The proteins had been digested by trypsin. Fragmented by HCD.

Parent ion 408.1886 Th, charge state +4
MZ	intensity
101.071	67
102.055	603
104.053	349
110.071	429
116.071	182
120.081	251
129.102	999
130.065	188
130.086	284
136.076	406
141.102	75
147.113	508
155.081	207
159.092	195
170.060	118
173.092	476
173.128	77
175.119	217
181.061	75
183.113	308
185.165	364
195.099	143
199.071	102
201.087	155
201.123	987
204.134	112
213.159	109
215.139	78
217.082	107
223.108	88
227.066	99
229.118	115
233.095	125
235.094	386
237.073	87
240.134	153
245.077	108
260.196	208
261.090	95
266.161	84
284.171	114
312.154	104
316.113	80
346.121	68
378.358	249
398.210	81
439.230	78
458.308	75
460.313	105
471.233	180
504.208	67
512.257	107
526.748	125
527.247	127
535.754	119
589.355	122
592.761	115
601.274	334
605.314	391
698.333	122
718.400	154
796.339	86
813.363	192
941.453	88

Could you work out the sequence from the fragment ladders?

Neutral precursor mass: 1628.725 Da, from m/z 408.1886 at charge 4+.

Reading the y ions from the C-terminus, with water plus a proton (19.018) as the start:
y1 147.113: +128.095 = K
y2 284.171: +137.058 = H
y3 398.210: +114.039 = N
y4 512.257: +114.047 = N
y5 698.333: +186.076 = W
y6 813.363: +115.030 = D
y7 941.453: +128.090 = K
Last y ion to whole peptide (MH+): 688.28 = a gap, left open

b ions, from the N-terminus, starting at a proton (1.007):
b2 201.087: +200.080 = a gap that could be A + E
b3 316.113: +115.026 = D

From b 316.113, y 941.453 and the neutral mass: 373.17 = a gap, left open

So far the sequence reads [200.080]D[373.17]KDWNNHK, with masses in place of the unread parts.

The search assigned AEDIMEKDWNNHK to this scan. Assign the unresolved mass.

200.080 = AE (calculated 200.080)
373.17 = IME (calculated 373.167)
Calculated mass 1628.725 Da; observed 1628.725 Da.

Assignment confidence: 0.99
Fragment assignments: {"147.113": "y1", "284.171": "y2", "398.210": "y3", "512.257": "y4", "698.333": "y5", "813.363": "y6", "941.453": "y7", "471.233": "y7(2+)", "535.754": "y8(2+)", "601.274": "y9(2+)", "201.087": "b2", "316.113": "b3", "129.102": "y1-H2O", "130.086": "y1-NH3", "266.161": "y2-H2O", "796.339": "y6-NH3", "526.748": "y8-H2O(2+)", "592.761": "y9-NH3(2+)", "173.092": "a2", "504.208": "internal MEKD", "102.055": "imm E", "104.053": "imm M", "110.071": "imm H", "159.092": "imm W", "527.247": "y8-H2O(2+) iso1"}